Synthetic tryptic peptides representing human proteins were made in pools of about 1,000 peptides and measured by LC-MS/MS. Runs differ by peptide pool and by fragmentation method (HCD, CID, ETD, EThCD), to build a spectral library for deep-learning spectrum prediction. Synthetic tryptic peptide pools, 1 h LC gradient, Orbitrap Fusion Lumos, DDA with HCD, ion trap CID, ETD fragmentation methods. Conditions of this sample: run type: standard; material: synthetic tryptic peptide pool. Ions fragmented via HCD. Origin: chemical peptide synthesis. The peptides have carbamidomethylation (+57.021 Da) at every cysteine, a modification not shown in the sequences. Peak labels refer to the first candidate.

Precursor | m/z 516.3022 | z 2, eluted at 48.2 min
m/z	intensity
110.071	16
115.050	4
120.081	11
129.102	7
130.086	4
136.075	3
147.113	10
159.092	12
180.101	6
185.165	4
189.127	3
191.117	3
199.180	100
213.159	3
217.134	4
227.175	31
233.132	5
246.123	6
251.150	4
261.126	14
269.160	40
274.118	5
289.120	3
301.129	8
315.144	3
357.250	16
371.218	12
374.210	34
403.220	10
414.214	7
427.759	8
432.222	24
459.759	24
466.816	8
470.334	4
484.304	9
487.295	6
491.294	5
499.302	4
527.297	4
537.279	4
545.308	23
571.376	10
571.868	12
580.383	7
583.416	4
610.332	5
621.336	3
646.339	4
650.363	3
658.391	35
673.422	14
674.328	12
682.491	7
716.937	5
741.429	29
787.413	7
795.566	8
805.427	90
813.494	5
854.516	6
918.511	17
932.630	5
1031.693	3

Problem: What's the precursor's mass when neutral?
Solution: 1030.590 Da, found by subtracting 1.00728 from the m/z and multiplying the difference by 2.

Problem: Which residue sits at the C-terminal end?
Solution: Leucine or isoleucine (L/I)

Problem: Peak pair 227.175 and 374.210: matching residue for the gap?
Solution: The spacing of 147.035 matches methionine (M) with oxidation, whose residue mass is 147.035.

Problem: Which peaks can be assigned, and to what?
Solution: 199.18 -> a2, 805.43 -> y6, 269.16 -> y2, 658.39 -> y5, 374.21 -> b3, 227.18 -> b2, 741.43 -> y6-CH4SO, 459.76 -> y7++, 432.22 -> y3, 545.31 -> y4, 918.51 -> y7, 110.07 -> immonium H, 261.13 -> internal IM(ox), 371.22 -> y6-CH4SO++, 403.22 -> y6++, 484.30 -> p-CH4SO++, 301.13 -> internal YH, 427.76 -> y7-CH4SO++, 414.21 -> y3-H2O, 854.52 -> y7-CH4SO, 487.30 -> b4, 233.13 -> internal IM(ox)-CO, 251.15 -> y2-H2O, 527.30 -> y4-H2O, 537.28 -> internal M(ox)ILY, 136.08 -> immonium Y

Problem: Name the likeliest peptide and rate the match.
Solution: IIM(ox)ILYHL (99%)

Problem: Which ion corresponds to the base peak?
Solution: That peak, m/z 199.180, is a2: the first 2 residues (II), charge 1+, minus CO.

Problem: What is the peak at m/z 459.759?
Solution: You are looking at y7++ at m/z 459.759, which corresponds to the last 7 residues (IMILYHL), charge 2+.

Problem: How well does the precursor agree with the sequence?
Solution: Computed m/z 516.3015, giving +1.3 ppm error.

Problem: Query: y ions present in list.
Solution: y2, y3, y4, y5, y6 and y7.